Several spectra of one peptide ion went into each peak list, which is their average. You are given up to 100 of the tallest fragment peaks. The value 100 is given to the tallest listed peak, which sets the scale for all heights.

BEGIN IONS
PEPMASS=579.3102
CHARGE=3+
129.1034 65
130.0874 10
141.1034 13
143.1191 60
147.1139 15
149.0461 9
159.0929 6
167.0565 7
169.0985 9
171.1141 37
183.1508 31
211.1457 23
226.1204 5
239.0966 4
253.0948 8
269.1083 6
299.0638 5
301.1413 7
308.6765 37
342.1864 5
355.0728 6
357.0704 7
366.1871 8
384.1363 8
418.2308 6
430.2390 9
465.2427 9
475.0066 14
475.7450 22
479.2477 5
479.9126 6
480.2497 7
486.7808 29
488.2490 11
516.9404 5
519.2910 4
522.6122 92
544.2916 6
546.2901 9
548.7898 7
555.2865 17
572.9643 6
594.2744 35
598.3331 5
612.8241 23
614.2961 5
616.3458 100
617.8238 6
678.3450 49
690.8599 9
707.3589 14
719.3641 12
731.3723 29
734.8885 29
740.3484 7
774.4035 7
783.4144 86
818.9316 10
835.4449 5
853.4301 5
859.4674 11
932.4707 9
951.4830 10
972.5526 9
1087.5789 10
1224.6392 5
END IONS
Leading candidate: VAPLMHDIKDPSREK - near certain
Share of listed intensity explained: 80%
Identified fragments: 129.1034 [y1-H2O], 130.0874 [y1-NH3], 141.1034 [internal AP-CO], 143.1191 [a2], 147.1139 [y1], 169.0985 [internal AP], 171.1141 [b2], 183.1508 [internal PL-CO], 211.1457 [internal PL], 253.0948 [internal HD], 269.1083 [internal MH], 308.6765 [y5++], 342.1864 [internal PLM], 366.1871 [y6++], 384.1363 [internal MHD], 430.2390 [y7++], 479.2477 [internal PLMH], 486.7808 [y8++], 519.2910 [y4], 522.6122 [y13+++], 544.2916 [y9++], 546.2901 [y14+++], 594.2744 [internal PLMHD], 598.3331 [y5-H2O], 612.8241 [y10++], 616.3458 [y5], 678.3450 [y11++], 707.3589 [internal PLMHDI], 731.3723 [y6], 734.8885 [y12++], 774.4035 [y13-H2O++], 783.4144 [y13++], 818.9316 [y14++], 859.4674 [y7], 972.5526 [y8], 1087.5789 [y9], 1224.6392 [y10]

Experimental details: Organism of origin: Escherichia coli. Precursor fragmentation: HCD.